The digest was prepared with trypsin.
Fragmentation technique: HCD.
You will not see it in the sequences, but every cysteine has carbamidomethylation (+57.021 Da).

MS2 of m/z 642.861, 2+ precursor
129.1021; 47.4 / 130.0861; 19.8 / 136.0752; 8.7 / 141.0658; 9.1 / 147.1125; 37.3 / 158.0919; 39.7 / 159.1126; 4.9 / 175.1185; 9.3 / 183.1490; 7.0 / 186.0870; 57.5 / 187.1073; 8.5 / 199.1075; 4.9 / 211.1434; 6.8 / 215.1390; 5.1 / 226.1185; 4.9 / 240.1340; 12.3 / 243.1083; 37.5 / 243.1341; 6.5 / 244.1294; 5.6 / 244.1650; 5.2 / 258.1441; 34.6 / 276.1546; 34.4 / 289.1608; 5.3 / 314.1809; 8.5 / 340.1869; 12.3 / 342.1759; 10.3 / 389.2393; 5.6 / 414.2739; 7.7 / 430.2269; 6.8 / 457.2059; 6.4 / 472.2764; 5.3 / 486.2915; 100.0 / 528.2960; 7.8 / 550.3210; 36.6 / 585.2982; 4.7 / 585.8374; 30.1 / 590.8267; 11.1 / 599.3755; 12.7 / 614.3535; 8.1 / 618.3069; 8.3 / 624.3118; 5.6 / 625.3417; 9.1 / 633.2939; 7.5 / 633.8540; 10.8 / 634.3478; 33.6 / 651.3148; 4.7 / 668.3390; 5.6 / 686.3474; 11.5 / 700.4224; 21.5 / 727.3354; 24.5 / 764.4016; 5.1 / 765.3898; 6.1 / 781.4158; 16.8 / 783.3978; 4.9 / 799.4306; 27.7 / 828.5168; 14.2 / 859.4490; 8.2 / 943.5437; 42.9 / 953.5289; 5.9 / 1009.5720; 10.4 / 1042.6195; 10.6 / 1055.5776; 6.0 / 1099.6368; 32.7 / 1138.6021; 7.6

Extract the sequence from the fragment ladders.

The neutral mass of the precursor (m/z 642.861, 2+) is 1283.707 Da.

y ladder, starting at 19.018 for water plus a proton, read from the C-terminus:
y1 147.1125: +128.0947 = K
y2 276.1546: +129.0421 = E
y3 389.2393: +113.0847 = L/I
y4 486.2915: +97.0522 = P
y5 599.3755: +113.0840 = L/I
y6 700.4224: +101.0469 = T
y7 828.5168: +128.0944 = K
y8 943.5437: +115.0269 = D
y9 1042.6195: +99.0758 = V
y10 1099.6368: +57.0173 = G
How far from the last y ion to MH+? 185.08 = a gap that fits A + N, or G + Q (order open)

b ladder, starting at 1.007 for a proton, read from the N-terminus:
b2 186.0870: +185.0797 = a gap that fits A + N, or G + Q (order open)
b3 243.1083: +57.0213 = G
b4 342.1759: +99.0676 = V
b5 457.2059: +115.0300 = D
b6 585.2982: +128.0923 = K
b7 686.3474: +101.0492 = T
b8 799.4306: +113.0832 = L/I
b10 1009.5720: +210.1414 = a gap that fits L/I + P (order open)
b11 1138.6021: +129.0301 = E
Last b ion to MH+ minus water: 128.10 = K

So far the sequence reads (185.0797 Da)GVDKTLPLEK, with masses in place of the unread parts. L stands for leucine or isoleucine, which have the same mass.

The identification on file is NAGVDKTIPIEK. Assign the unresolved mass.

185.0797 Da is NA, whose residues add up to 185.080.
Calculated mass 1283.709 Da; observed 1283.707 Da.

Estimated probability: 99%
Peak annotations:
ion	m/z
y4	486.2915
b2	186.0870
y1-H2O	129.1021
y8	943.5437
a2	158.0919
b3	243.1083
y1	147.1125
y10++	550.3210
y2-H2O	258.1441
y2	276.1546
precursor-NH3++	634.3478
y10	1099.6368
y11++	585.8374
b8	799.4306
y6	700.4224
y1-NH3	130.0861
b8-H2O	781.4158
y7	828.5168
y5	599.3755
int(PIE)	340.1869
b7	686.3474
precursor-H2O++	633.8540
y9	1042.6195
b10	1009.5720
b4	342.1759
a4	314.1809
b11	1138.6021
int(IP-CO)	183.1490
int(IP)	211.1434
int(IE)	243.1341
b5	457.2059
int(DK)	244.1294
y3	389.2393
b7-H2O	668.3390
y8++	472.2764
int(TI)	215.1390
b6	585.2982